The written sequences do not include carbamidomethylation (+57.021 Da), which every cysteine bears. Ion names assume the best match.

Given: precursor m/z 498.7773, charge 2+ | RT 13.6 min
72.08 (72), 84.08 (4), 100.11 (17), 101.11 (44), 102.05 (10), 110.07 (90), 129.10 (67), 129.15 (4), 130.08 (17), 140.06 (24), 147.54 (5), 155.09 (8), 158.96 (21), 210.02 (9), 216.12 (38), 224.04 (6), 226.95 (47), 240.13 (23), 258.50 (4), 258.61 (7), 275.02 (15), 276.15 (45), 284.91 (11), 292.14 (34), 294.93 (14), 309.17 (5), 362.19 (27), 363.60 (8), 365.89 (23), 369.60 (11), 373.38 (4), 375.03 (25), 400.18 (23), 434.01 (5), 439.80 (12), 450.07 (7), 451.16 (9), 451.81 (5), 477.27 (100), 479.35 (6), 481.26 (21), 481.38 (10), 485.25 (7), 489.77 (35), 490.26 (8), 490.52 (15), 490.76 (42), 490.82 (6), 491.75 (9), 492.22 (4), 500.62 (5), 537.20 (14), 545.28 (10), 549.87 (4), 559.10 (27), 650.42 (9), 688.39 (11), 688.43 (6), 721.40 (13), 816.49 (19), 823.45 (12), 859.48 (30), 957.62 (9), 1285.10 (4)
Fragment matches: 276.15 (y2), 688.39 (y6), 859.48 (y7), 309.17 (b2), 721.40 (b6), 129.10 (y1-H2O), 292.14 (b2-NH3), 362.19 (b3-H2O), 492.22 (b4-NH3), 489.77 (precursor-H2O(2+)), 490.26 (precursor-NH3(2+)), 72.08 (imm(V)), 84.08 (imm(K-NH3)), 101.11 (imm(K)), 110.07 (imm(H))
Suggested sequence: HK[+43.0058]AEIVEK (confidence 0.20) or [+43.0058]-HKAEIVEK (confidence 0.05)
The site of the modification is ambiguous.
Precursor neutral mass: 995.540 Da

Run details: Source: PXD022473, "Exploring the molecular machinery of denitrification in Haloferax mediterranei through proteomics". The specimen is from Haloferax mediterranei ATCC 33500. Sample conditions: strain: R-4 (ATCC 33500); material: membrane fraction (detergent micelles); genotype: wild type; treatment: anaerobic with 50 mM nitrate (denitrifying); time: 6 days anaerobic incubation; medium: 20% salt water with 0.5% yeast extract; extract: Triton X-100 solubilised membrane proteins; method: reversed-phase peptide LC, positive ESI QTOF, Auto MS/MS. Proteolytic enzyme: trypsin. Fragment ions were generated by CID.